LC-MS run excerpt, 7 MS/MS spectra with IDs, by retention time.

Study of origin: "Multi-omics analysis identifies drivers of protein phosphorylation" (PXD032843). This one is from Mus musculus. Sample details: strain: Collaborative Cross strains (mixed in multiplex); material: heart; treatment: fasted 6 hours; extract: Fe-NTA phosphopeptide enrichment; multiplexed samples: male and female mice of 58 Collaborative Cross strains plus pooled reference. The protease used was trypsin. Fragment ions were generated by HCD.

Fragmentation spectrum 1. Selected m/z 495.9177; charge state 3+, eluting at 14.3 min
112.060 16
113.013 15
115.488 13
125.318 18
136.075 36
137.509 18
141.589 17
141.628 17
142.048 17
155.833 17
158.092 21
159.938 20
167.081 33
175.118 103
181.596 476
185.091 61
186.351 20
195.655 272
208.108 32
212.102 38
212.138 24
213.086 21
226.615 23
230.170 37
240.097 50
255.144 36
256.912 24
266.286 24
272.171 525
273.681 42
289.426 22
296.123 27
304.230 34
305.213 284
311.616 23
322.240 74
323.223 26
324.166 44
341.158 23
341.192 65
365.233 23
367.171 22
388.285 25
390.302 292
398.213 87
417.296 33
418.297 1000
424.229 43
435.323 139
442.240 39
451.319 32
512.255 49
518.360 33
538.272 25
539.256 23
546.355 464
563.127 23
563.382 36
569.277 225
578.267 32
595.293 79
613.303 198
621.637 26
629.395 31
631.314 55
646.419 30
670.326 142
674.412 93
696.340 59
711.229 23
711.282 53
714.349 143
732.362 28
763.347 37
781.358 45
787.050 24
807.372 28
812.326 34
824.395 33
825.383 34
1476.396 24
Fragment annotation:
y1-NH3: 158.092
y1: 175.118
y2-NH3: 255.144
y2: 272.171
cleaved tag: 305.213
y3-H3PO4: 341.192
a1: 390.302
b1: 418.297
y4-H3PO4: 442.240
a2: 518.360
b2: 546.355
y6-H3PO4: 613.303
a3: 646.419
b3: 674.412
y6: 711.282
y7-H3PO4: 714.349
y7: 812.326
Candidates:
1. [TMTpro]-IQQTGNTS[Phospho]PR - 0.98

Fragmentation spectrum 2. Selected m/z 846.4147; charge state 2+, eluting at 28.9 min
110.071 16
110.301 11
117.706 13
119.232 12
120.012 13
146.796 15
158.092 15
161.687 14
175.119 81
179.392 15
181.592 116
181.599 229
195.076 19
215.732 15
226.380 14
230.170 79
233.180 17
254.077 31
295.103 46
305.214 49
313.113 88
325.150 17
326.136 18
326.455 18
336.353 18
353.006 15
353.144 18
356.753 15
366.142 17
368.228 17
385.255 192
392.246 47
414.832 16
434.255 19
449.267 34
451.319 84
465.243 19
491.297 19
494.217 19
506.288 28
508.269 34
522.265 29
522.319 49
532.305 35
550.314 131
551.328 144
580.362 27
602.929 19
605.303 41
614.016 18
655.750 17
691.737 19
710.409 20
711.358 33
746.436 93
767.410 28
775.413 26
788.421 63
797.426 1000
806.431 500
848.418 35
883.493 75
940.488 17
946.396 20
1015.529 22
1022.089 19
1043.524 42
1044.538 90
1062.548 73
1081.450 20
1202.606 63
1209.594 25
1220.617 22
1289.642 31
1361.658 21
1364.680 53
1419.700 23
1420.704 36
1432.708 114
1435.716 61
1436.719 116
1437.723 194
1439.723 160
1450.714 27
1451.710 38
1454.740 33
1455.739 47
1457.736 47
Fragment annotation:
imm. H: 110.071
y1-NH3: 158.092
y1: 175.119
cleaved tag: 305.214
y3-NH3: 368.228
y3: 385.255
b1: 392.246
b2: 449.267
int(PVHC[Carbamidomethyl]): 494.217
b7^2+: 522.265
a3: 522.319
b3-H2O: 532.305
b3: 550.314
y5-H3PO4: 551.328
b9-H3PO4^2+: 605.303
y6-H3PO4: 711.358
b5: 746.436
precursor-H3PO4^2+: 797.426
y7-H3PO4: 848.418
b6: 883.493
y7: 946.396
a7: 1015.529
b7: 1043.524
y9-H3PO4: 1044.538
y11-H3PO4: 1202.606
b9-H3PO4: 1209.594
Candidates:
1. [TMTpro]-SGTPVHC[Carbamidomethyl]PS[Phospho]PIR - 0.99

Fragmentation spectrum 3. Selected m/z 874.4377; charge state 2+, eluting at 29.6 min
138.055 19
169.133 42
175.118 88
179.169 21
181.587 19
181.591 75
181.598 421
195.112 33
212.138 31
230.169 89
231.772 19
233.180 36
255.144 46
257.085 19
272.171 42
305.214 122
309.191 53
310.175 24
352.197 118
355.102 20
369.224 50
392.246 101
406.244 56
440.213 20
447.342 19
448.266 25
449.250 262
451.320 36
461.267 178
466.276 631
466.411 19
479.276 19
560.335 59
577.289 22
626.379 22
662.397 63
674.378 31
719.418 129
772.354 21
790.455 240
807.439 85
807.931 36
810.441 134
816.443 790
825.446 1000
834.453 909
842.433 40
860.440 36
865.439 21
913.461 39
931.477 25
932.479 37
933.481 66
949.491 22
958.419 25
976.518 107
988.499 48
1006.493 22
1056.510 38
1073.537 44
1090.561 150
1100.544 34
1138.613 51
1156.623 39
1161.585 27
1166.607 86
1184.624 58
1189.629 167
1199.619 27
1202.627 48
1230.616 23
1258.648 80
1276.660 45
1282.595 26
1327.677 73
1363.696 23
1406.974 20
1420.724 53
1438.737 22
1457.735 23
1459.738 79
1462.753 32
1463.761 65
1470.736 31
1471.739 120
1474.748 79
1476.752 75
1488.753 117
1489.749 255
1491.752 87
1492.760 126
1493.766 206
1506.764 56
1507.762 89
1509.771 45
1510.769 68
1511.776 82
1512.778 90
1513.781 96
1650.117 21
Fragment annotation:
y1: 175.118
y2-NH3: 255.144
y2: 272.171
cleaved tag: 305.214
y3-NH3: 352.197
y3: 369.224
b1: 392.246
y4-H2O: 448.266
y4-NH3: 449.250
b2-H3PO4: 461.267
y4: 466.276
b3-H3PO4: 560.335
y6: 662.397
b4-H3PO4: 674.378
y7: 719.418
b4: 772.354
y8: 790.455
precursor-H3PO4^2+: 825.446
b6-H3PO4: 860.440
precursor-H2O^2+: 865.439
b7-H3PO4: 931.477
b6: 958.419
y10: 976.518
b8-H3PO4: 988.499
y11-NH3: 1073.537
y11: 1090.561
b10-H3PO4: 1184.624
y12: 1189.629
y13-H3PO4: 1258.648
b10: 1282.595
Candidates:
1. [TMTpro]-SS[Phospho]VNGEAGPVPPPR - 0.95
2. [TMTpro]-S[Phospho]SVNGEAGPVPPPR - 0.05
The doubt is over which residue is modified.

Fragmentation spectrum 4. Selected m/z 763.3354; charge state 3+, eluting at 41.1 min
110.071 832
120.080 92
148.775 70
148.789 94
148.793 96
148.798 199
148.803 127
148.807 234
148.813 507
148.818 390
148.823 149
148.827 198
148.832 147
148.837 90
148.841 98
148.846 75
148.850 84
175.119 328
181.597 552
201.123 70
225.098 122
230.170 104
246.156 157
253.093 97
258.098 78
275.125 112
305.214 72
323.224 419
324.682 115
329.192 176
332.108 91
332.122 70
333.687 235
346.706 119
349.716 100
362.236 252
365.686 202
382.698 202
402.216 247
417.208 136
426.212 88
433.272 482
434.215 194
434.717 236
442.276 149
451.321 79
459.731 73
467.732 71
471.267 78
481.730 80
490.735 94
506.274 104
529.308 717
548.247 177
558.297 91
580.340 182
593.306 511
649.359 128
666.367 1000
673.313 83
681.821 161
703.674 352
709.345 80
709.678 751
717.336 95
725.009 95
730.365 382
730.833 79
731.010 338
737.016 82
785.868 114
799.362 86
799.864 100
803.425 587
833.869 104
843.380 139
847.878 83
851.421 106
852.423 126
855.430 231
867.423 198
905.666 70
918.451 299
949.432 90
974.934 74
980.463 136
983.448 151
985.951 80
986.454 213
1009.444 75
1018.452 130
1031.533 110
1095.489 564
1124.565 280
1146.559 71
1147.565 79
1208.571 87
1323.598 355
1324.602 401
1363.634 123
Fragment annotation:
imm. H: 110.071
imm. F: 120.080
y1: 175.119
y2: 246.156
cleaved tag: 305.214
y3-CH4SO: 329.192
int(DSE): 332.108
y6-CH4SO^2+: 333.687
b1: 362.236
y6^2+: 365.686
y7-CH4SO^2+: 402.216
b2: 433.272
y7^2+: 434.215
y4-CH4SO: 442.276
y4: 506.274
y5-CH4SO: 529.308
b3: 580.340
y5: 593.306
b4-H3PO4: 649.359
y6-CH4SO: 666.367
y6: 730.365
b11-H3PO4^2+: 730.833
b12-H3PO4^2+: 799.362
b12-H3PO4^2+ M+1: 799.864
y7-CH4SO: 803.425
b6-H3PO4: 851.421
y7: 867.423
y8-CH4SO: 918.451
b7-H3PO4: 980.463
y9-CH4SO: 1031.533
b8-H3PO4: 1095.489
y10-CH4SO: 1146.559
y10-CH4SO M+1: 1147.565
b9-H3PO4: 1208.571
b10-H3PO4: 1323.598
b10-H3PO4 M+1: 1324.602
Candidates:
1. [TMTpro]-GAFS[Phospho]DSEDIDHHSLM[Oxidation]AR - 0.95

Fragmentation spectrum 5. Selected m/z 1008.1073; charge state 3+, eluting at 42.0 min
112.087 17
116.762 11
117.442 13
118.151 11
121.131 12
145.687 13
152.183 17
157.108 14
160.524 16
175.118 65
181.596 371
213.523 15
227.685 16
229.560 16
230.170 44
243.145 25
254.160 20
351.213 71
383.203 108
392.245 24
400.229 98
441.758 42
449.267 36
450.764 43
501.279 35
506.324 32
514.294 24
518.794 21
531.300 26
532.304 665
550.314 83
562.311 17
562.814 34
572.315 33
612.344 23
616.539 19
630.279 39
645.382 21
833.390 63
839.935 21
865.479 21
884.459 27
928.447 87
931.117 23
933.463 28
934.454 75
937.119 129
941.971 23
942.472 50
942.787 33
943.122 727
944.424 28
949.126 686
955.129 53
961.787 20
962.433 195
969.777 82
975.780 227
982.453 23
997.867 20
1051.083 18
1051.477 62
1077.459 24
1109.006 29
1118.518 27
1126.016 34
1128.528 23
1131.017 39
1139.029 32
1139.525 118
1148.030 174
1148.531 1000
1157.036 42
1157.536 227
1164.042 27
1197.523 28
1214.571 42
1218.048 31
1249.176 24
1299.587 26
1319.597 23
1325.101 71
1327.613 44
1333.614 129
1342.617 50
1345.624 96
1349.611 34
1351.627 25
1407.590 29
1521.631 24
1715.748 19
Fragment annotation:
imm. R-NH3: 112.087
y1-H2O: 157.108
y1: 175.118
int(PPR): 351.213
y3-NH3: 383.203
b1: 392.245
y3: 400.229
b6-H3PO4^2+: 441.758
b2: 449.267
y4: 501.279
b8-H3PO4^2+: 518.794
b3-H3PO4: 532.304
b9-H3PO4^2+: 562.311
y5: 572.315
b3: 630.279
y7: 833.390
y8-H2O: 944.424
y8: 962.433
y9: 1077.459
y21-H3PO4^2+: 1148.030
y12: 1407.590
y13: 1521.631
Candidates:
1. [TMTpro]-SGT[Phospho]PPRPGSVT[Phospho]NMQADEC[Carbamidomethyl]TATPQR - 0.85
2. [TMTpro]-SGT[Phospho]PPRPGS[Phospho]VTNMQADEC[Carbamidomethyl]TATPQR - 0.15
The doubt is over which residue is modified.

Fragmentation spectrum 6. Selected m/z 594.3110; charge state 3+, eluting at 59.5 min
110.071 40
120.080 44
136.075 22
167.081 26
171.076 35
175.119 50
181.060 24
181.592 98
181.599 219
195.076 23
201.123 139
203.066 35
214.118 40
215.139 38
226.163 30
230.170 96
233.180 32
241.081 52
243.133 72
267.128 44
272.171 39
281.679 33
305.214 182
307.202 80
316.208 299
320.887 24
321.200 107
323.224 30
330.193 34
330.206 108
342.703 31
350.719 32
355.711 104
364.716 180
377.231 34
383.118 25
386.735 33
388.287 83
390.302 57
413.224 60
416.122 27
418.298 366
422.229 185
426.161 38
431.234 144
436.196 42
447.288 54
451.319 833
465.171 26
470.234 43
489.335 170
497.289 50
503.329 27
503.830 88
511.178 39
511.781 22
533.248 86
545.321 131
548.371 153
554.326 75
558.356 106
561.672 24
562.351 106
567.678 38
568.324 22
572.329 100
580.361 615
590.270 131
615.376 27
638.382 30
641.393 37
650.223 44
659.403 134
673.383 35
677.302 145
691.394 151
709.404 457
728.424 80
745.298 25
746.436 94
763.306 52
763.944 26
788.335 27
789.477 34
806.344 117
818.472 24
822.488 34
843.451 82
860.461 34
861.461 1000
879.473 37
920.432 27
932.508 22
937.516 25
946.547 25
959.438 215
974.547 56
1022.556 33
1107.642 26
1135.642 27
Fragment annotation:
int(SD): 203.066
int(IE-CO): 215.139
y1^2+: 226.163
int(IE): 243.133
y2-H2O^2+: 281.679
cleaved tag: 305.214
a1: 390.302
b1: 418.298
y1: 451.319
b2: 489.335
b3-H3PO4: 558.356
y2-H2O: 562.351
y2: 580.361
b4-H3PO4: 659.403
y3-H2O: 691.394
y3: 709.404
b5-H3PO4: 746.436
y4: 822.488
b6-H3PO4: 861.461
y5: 937.516
b6: 959.438
b7-H3PO4: 974.547
Candidates:
1. [TMTpro]-LAS[Phospho]TSDIEEK[TMTpro] - 0.85
2. [TMTpro]-LAST[Phospho]SDIEEK[TMTpro] - 0.10
The doubt is over which residue is modified.

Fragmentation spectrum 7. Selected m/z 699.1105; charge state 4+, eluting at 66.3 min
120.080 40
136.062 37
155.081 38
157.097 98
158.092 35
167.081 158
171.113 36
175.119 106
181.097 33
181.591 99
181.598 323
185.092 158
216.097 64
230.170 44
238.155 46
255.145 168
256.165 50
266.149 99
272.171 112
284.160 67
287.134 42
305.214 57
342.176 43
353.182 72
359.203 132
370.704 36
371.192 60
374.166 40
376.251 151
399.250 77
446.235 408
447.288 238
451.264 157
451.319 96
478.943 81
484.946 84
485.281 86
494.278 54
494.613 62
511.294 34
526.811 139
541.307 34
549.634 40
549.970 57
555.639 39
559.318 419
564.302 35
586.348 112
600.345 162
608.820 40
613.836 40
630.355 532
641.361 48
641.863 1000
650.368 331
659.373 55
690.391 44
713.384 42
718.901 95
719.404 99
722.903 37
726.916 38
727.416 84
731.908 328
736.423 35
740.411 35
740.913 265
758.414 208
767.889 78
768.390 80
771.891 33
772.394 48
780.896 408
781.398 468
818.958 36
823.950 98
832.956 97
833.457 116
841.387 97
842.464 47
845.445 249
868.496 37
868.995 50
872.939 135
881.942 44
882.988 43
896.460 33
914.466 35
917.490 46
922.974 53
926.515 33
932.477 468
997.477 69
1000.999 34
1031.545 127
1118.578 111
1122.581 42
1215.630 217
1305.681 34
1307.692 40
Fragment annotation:
imm. F: 120.080
int(PG): 155.081
int(PS-CO): 157.097
y1-NH3: 158.092
int(PS-H2O): 167.081
y1: 175.119
int(PS): 185.092
int(SQ): 216.097
y2-NH3: 255.145
int(APP): 266.149
y2: 272.171
int(PSV): 284.160
int(SQA): 287.134
cleaved tag: 305.214
y3-NH3: 342.176
y3: 359.203
y7-H2O^2+: 370.704
int(PSVS): 371.192
int(SSQA): 374.166
b1: 376.251
b5^2+: 399.250
y4: 446.235
b2: 447.288
b8^2+: 526.811
y5-H2O: 541.307
y5: 559.318
b9^2+: 600.345
y6: 630.355
b10-H3PO4^2+: 641.863
b11-H3PO4^2+: 690.391
b12-H3PO4^2+: 740.913
y7: 758.414
b12-H2O^2+: 780.896
b12-H2O^2+ M+1: 781.398
b14-H3PO4^2+: 832.956
b14-H3PO4^2+ M+1: 833.457
y8: 845.445
b14-H2O^2+: 872.939
b14^2+: 881.942
y9-H2O: 914.466
y9: 932.477
y10: 1031.545
y11: 1118.578
y12: 1215.630
Candidates:
1. [TMTpro]-AAPPRPGTFT[Phospho]PTPSVSSQALSSPR - 0.98